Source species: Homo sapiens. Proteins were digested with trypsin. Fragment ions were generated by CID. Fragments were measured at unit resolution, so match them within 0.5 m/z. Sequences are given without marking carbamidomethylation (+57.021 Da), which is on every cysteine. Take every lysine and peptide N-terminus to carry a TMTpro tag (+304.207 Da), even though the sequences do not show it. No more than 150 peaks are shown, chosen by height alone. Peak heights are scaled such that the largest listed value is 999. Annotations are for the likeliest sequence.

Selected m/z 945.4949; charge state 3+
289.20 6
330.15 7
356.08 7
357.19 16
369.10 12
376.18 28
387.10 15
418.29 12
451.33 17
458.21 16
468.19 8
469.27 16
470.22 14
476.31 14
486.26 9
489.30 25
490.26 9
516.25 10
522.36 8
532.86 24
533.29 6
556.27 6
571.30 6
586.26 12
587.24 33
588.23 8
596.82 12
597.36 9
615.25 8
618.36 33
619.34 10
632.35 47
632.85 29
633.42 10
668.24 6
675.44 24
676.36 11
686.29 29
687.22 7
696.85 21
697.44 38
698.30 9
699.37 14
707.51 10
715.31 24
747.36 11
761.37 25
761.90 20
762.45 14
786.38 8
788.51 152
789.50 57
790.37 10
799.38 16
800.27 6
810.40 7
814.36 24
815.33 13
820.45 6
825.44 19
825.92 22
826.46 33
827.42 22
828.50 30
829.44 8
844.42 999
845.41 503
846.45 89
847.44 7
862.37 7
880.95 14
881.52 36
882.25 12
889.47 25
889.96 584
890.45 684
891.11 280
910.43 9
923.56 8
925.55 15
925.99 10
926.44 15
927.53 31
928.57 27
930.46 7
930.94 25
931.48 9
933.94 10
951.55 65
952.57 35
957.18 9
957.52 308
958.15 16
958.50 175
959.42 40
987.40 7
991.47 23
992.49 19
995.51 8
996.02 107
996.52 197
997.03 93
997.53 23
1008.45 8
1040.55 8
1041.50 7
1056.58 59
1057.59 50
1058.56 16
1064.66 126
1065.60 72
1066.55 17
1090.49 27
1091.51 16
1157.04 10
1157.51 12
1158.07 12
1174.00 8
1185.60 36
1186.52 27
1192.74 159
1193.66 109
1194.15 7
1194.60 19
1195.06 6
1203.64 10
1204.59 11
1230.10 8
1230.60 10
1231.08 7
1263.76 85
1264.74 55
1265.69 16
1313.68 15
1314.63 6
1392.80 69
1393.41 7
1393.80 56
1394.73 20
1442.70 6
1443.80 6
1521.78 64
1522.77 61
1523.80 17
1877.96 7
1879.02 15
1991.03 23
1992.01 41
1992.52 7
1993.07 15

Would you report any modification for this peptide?
No.

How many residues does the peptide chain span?
Residue count: 21.

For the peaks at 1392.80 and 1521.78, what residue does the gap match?
A residue mass of 129.04, that of glutamate (E), matches the observed gap of 128.98.

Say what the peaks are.
376.18 -> y3, 489.30 -> y4, 618.36 -> y5, 844.42 -> y7, 957.52 -> y8, 1056.58 -> y9, 1185.60 -> y10, 675.44 -> b3, 788.51 -> b4, 951.55 -> b5, 1064.66 -> b6, 1192.74 -> b7, 1263.76 -> b8, 1392.80 -> b9, 1521.78 -> b10, 761.37 -> b10(2+), 890.45 -> b12(2+), 1991.03 -> b14, 996.52 -> b14(2+), 826.46 -> y7-H2O, 490.26 -> y4 iso1, 619.34 -> y5 iso1, 676.36 -> b3 iso1, 789.50 -> b4 iso1, 845.41 -> y7 iso1, 952.57 -> b5 iso1, 1057.59 -> y9 iso1, 1065.60 -> b6 iso1, 1186.52 -> y10 iso1, 1193.66 -> b7 iso1, 1522.77 -> b10 iso1

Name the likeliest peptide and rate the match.
LQEIYLQAEEQEVLPEELSNR (99%)

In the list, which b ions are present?
b3, b4, b5, b6, b7, b8, b9, b10, b12 and b14.

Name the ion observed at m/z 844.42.
The peak at m/z 844.42 is assigned to y7, which represents the last 7 residues (PEELSNR), charge 1+.

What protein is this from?
Uncharacterized protein CXorf38 (CXorf38, Q8TB03), residues 251 to 271.